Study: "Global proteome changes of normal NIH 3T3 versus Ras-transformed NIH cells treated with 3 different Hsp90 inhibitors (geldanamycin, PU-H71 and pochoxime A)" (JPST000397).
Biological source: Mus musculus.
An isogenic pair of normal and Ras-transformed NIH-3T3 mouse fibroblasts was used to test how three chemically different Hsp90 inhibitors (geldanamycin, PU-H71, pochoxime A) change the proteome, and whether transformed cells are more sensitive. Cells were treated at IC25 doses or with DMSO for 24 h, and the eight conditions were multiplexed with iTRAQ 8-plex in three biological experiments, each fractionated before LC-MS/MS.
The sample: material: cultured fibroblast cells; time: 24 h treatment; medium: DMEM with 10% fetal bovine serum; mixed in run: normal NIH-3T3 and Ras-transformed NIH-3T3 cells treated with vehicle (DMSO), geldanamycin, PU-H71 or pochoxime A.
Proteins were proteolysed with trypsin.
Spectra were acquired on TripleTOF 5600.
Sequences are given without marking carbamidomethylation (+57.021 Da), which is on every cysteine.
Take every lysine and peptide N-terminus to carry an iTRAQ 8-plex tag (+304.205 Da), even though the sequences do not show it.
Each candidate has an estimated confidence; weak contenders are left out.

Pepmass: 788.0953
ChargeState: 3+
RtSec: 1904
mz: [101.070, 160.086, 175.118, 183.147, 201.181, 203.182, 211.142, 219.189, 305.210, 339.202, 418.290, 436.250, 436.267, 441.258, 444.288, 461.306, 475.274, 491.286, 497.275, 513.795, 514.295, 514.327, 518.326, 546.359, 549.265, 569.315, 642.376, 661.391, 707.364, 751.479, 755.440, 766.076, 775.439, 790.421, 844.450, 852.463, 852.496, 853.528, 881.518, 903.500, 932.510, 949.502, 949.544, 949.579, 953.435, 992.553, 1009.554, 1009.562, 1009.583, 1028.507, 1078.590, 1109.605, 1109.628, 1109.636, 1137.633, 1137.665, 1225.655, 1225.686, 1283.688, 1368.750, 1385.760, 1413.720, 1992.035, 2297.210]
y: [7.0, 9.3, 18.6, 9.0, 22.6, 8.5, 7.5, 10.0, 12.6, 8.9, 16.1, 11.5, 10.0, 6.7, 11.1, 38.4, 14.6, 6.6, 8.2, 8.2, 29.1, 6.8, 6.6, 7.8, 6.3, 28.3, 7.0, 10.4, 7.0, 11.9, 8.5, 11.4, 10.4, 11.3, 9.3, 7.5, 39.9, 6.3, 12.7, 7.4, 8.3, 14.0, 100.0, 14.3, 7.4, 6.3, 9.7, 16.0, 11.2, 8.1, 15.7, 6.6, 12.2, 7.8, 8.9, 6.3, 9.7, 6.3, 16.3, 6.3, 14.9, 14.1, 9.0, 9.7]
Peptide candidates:
1) RPPPEQQFEPPLQPLER, probability 0.99
PTMs: only the fixed ones
Precursor mass error: -4.5 ppm
Matched intensity: 55%
Bonds covered: 10 of 16
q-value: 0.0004
Measured neutral mass: 2361.264 Da
Order not fixed by the main ion series: P2-E5, L12-Q13, P14-E16
Fragment annotation: 949.544 (y8), 852.496 (y7), 461.306 (b1), 514.295 (y4), 569.315 (b7^2), 175.118 (y1), 1078.590 (y9), 475.274 (y8^2), 1413.720 (b9), 881.518 (b5), 305.210 (whole tag), 1009.583 (b6), 1225.655 (y10), 183.147 (int PL-CO), 1137.633 (b7), 339.202 (int PLQ), 755.440 (y6), 932.510 (y8-NH3), 497.275 (y4-NH3), 1109.636 (a7), 211.142 (int PL), 852.463 (b12-NH3^2), 101.070 (Imm-Q), 707.364 (b9^2), 441.258 (b5^2), 992.553 (b6-NH3), 549.265 (int PPPEQ)